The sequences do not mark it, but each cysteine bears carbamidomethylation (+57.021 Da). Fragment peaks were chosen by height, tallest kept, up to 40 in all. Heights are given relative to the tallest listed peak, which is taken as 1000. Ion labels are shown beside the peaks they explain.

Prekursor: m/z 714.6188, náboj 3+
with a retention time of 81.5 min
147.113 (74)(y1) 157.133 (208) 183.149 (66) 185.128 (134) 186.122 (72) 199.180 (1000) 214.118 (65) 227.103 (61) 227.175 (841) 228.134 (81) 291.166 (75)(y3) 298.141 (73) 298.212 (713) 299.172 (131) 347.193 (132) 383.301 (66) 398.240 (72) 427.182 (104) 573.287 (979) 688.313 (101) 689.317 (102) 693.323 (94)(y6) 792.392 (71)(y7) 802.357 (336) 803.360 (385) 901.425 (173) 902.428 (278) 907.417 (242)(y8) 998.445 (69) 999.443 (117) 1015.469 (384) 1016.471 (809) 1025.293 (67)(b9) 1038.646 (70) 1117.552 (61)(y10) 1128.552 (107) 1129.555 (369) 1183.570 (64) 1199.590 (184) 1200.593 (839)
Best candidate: STDCCGDNDPIDVCEIGSK
Certainty: strong
Chemical formula: C82H132N24O37S3; Precursor error: -0.1 ppm; Explained intensity: 7%; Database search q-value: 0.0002; Species: Mus musculus; Observed mass: 2140.835 Da
Further peaks fit a co-eluting peptide: IIAINVNDPEAEK [z=2] - 227.18: b2, 298.21: b3, 347.19: y3, 573.29: y5, 688.31: y6, 802.36: y7, 901.43: y8, 1015.47: y9, 1128.55: y10, 1199.59: y11

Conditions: This sample is of Mus musculus origin. Conditions of this sample: genotype: wild type. The digest was prepared with trypsin. Fragmentation: HCD; instrument: Q Exactive Plus.